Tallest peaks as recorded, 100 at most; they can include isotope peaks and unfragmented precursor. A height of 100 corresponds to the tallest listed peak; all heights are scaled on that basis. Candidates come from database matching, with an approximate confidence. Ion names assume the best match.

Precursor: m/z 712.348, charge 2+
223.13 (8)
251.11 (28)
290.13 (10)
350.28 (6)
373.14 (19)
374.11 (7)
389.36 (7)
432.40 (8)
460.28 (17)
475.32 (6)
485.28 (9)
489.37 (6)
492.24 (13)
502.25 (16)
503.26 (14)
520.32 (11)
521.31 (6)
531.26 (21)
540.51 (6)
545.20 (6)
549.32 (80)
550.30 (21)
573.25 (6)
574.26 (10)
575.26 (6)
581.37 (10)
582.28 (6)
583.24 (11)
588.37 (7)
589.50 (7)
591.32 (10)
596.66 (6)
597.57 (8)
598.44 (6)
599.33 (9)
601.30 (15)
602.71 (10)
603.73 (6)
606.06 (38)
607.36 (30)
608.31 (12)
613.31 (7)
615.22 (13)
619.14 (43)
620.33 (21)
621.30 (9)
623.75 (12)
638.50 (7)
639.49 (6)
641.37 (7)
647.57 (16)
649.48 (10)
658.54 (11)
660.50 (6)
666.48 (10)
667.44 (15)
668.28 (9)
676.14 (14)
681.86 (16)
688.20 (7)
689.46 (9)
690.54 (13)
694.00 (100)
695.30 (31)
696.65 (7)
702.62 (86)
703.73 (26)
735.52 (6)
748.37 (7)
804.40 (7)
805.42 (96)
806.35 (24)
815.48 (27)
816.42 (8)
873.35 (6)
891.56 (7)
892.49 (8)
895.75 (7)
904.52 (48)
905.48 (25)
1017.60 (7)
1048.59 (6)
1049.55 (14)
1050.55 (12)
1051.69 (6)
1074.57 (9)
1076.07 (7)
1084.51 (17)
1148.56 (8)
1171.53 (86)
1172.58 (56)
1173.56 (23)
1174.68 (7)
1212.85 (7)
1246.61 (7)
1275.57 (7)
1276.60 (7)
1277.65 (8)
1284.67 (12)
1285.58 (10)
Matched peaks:
y4: 460.28
y5 +C(cam): 620.33
y6 +Q: 748.37
y7 +G: 805.42
y8 +V: 904.52
y9 +L: 1017.60
y10 +G: 1074.57
b3 +YGE: 350.28
b5 +GL: 520.32
b8 +VGQ: 804.40
b11 +C(cam)AL: 1148.56
b12 +E: 1277.65
b5-18: 502.25
b6-18: 601.30
a5: 492.24
a6: 591.32
y5 isotope: 621.30
y7 isotope: 806.35
y8 isotope: 905.48
Possible sequences:
#1 YGEGLVGQC(cam)ALEK (0.99)
Modifications: carbamidomethylation on C9 | Formula: C61H98N16O21S | Calculated monoisotopic mass: 1422.6813 Da | Cleavages seen: 9 of 12 | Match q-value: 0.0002 | Source protein: histidine kinase (MXAN_0712, Q1DEE3) | Position in protein: 1082-1094 | Taxon: Myxococcus xanthus | Observed mass: 1422.681 Da | Residues the ladder does not order: Y1-E3, A10-L11

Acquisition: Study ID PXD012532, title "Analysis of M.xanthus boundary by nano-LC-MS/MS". The material is from Myxococcus xanthus DK 1622. Proteomics of Myxococcus xanthus colony boundaries formed between wild-type DK1622 and the incompatible immunity mutant ΔMXAN_0049 on agar plates. Cells from the boundary zone are compared with cells from non-boundary interaction zones (DK1622 against DK1622 and ΔMXAN_0049 against ΔMXAN_0049), with three biological replicates each. Digestion: trypsin. Peptides were fragmented with CID and the spectra were recorded on LTQ Orbitrap Velos. Fragment m/z values are accurate only to about 0.5.